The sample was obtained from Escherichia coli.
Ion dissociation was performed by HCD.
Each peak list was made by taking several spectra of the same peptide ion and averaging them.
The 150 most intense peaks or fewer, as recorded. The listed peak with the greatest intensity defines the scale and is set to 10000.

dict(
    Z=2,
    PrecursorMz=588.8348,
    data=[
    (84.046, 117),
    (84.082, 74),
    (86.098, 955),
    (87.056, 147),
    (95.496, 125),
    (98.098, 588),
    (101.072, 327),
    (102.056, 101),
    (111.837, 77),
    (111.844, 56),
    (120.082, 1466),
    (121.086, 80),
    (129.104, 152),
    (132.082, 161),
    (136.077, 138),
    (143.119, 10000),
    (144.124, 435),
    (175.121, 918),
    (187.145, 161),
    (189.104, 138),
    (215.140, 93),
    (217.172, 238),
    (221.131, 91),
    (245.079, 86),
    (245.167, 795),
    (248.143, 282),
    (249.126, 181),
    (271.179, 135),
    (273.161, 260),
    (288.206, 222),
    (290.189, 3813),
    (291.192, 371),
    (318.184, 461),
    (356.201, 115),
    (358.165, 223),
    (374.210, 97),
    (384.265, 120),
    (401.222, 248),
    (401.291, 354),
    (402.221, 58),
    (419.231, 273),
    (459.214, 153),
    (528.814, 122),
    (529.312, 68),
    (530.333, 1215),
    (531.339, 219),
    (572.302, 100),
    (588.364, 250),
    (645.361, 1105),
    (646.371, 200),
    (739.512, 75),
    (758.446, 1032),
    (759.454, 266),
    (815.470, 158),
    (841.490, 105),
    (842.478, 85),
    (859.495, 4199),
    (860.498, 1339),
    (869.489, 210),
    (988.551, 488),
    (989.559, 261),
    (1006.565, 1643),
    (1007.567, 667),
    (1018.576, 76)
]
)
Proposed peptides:
  (cam)-LFTLDELIR, 99%
Formula: C54H89N13O16; Intensity explained: 87%; Bonds covered: 8 of 8; Order not shown by the fragments: none
Explained peaks: {"84.046": "immonium E-H2O", "86.098": "immonium L/I", "102.056": "immonium E", "120.082": "immonium F", "121.086": "immonium F isotope", "143.119": "a1", "144.124": "a1 isotope", "175.121": "y1", "187.145": "TL-CO internal", "215.140": "TL internal", "221.131": "FT-CO internal", "245.079": "DE internal", "249.126": "FT internal", "271.179": "y2-NH3", "288.206": "y2", "290.189": "a2", "291.192": "a2 isotope", "318.184": "b2", "358.165": "LDE internal", "384.265": "y3-NH3", "401.222": "b3-H2O", "401.291": "y3", "402.221": "b3-H2O isotope", "419.231": "b3", "459.214": "TLDE internal", "530.333": "y4", "531.339": "y4 isotope", "645.361": "y5", "646.371": "y5 isotope", "758.446": "y6", "759.454": "y6 isotope", "841.490": "y7-H2O", "859.495": "y7", "860.498": "y7 isotope", "988.551": "y8-H2O", "989.559": "y8-H2O isotope", "1006.565": "y8", "1007.567": "y8 isotope"}